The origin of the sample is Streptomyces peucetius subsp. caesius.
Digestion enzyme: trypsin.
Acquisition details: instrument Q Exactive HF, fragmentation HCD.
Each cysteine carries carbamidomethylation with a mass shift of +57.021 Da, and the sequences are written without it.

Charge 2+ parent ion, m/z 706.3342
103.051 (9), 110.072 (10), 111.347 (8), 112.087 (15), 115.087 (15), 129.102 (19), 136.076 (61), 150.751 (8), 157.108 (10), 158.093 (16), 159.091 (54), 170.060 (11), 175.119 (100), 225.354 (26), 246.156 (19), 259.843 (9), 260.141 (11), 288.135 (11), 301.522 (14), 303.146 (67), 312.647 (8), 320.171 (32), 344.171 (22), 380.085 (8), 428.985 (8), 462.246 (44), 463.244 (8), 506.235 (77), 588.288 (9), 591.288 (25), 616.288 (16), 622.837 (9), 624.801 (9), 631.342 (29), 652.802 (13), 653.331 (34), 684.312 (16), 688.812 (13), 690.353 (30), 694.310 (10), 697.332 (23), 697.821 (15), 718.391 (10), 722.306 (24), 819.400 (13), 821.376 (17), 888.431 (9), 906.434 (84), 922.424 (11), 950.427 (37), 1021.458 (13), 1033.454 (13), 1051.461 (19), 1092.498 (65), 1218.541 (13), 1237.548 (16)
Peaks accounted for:
175.119,y1 +R
462.246,y3 +TW
591.288,y4 +E
690.353,y5 +V
819.400,y6 +E
906.434,y7 +S
1021.458,y8 +D
1092.498,y9 +A
624.801,y10++ +R
320.171,b2 +YR
506.235,b4 +AD
722.306,b6 +SE
821.376,b7 +V
950.427,b8 +E
1051.461,b9 +T
1237.548,b10 +W
157.108,y1-H2O
158.093,y1-NH3
344.171,y2-NH3
888.431,y7-H2O
616.288,y10-NH3++
303.146,b2-NH3
288.135,b5-H2O++
1033.454,b9-H2O
694.310,a6
922.424,a8
697.332,prec-H2O++
697.821,prec-NH3++
112.087,immonium R-NH3
136.076,immonium Y
159.091,immonium W
Rank 1: YRADSEVETWR - 99%
Modifications: none; Calculated monoisotopic mass: 1410.6528 Da; Explained intensity: 74%; Backbone bonds with an ion: 10 of 10; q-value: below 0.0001; Taxon: Streptomyces peucetius; Measured neutral mass: 1410.654 Da